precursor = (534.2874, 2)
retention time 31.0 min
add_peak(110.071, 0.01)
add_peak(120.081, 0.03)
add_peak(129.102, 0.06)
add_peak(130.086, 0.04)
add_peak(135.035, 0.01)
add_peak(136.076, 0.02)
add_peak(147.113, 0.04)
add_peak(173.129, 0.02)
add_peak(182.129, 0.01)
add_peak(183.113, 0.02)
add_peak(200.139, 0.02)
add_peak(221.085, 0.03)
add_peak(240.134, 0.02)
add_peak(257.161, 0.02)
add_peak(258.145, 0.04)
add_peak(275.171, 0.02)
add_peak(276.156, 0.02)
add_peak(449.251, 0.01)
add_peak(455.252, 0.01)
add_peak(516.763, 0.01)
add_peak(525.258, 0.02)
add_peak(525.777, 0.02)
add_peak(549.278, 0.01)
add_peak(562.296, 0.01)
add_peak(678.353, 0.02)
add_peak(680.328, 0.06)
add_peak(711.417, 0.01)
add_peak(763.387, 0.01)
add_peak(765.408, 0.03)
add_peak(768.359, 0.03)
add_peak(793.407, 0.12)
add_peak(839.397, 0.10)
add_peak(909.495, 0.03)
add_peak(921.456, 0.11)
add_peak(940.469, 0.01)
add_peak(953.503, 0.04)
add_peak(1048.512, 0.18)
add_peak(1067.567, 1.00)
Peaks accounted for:
147.113  y1
275.171  y2
909.495  y7
455.252  y7++
549.278  b5
793.407  b7
921.456  b8
129.102  y1-H2O
130.086  y1-NH3
257.161  y2-H2O
258.145  y2-NH3
765.408  a7
525.777  precursor-NH3++
1067.567  precursor
136.076  imm. Y
Leading candidate: GTAYRMIQK
Reliability: almost certain, 99%
Not ruled out: none
Mass error: +0.8 ppm
Matched intensity: 68%
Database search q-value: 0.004
Precursor neutral mass: 1066.560 Da
Residues the ladder does not order: G1-T2, A3-R5, M6-I7

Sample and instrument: The biological material was derived from Homo sapiens. The peptides were analyzed without enzymatic digestion. Recorded on Orbitrap Ascend.